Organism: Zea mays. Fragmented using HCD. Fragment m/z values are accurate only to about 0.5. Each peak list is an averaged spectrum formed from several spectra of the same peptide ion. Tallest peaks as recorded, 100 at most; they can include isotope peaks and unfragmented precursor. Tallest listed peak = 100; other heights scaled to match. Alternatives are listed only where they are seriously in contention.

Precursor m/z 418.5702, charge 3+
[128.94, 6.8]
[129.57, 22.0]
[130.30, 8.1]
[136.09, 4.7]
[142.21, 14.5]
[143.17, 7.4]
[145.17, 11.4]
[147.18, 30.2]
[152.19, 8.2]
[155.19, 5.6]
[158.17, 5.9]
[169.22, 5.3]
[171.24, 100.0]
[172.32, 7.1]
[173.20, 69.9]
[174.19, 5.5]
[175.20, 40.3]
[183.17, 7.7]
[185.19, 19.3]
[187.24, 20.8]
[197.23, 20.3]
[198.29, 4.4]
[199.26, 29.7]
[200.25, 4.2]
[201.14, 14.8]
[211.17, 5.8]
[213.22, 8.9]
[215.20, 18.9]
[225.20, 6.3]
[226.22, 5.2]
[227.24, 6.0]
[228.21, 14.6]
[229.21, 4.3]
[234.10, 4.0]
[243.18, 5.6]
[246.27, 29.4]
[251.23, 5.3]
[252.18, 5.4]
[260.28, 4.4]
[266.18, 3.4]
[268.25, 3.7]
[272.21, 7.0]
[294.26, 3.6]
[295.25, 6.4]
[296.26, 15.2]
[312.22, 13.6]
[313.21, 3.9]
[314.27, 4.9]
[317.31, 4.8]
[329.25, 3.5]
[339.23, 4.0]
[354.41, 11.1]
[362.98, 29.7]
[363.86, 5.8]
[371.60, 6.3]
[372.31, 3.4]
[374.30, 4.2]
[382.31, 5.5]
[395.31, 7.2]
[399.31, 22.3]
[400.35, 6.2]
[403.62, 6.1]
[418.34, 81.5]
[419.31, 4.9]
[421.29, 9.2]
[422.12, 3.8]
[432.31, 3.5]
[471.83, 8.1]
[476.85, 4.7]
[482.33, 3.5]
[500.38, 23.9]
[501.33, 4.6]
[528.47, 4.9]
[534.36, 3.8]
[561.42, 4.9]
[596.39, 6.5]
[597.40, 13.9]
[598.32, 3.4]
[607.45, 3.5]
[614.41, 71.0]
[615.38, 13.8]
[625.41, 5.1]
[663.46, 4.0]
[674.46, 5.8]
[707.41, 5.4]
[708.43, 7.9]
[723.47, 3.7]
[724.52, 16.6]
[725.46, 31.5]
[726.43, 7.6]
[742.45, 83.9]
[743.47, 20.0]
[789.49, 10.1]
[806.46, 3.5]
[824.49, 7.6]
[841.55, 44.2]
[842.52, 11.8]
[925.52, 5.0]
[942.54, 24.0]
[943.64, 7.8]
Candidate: VVLTVQNTSHR - very strong
Elemental formula: C53H92N18O17; Calculated monoisotopic mass: 1252.6888 Da; Order taken from the database: L3-T4, S9-H10
Assigned peaks:
- 158.17: y(1)-NH3
- 171.24: a(2)
- 175.20: y(1)
- 199.26: b(2)
- 362.98: y(6)-H2O++
- 382.31: y(3)-NH3
- 399.31: y(3)
- 400.35: y(3) M+1
- 421.29: y(7)++
- 471.83: y(8)++ or b(9)++
- 482.33: y(4)-H2O
- 500.38: y(4)
- 501.33: y(4) M+1
- 528.47: y(9)++
- 597.40: y(5)-NH3
- 598.32: y(5)-NH3 M+1
- 614.41: y(5)
- 615.38: y(5) M+1
- 725.46: y(6)-NH3
- 726.43: y(6)-NH3 M+1
- 742.45: y(6)
- 743.47: y(6) M+1
- 841.55: y(7)
- 842.52: y(7) M+1
- 942.54: y(8) or b(9)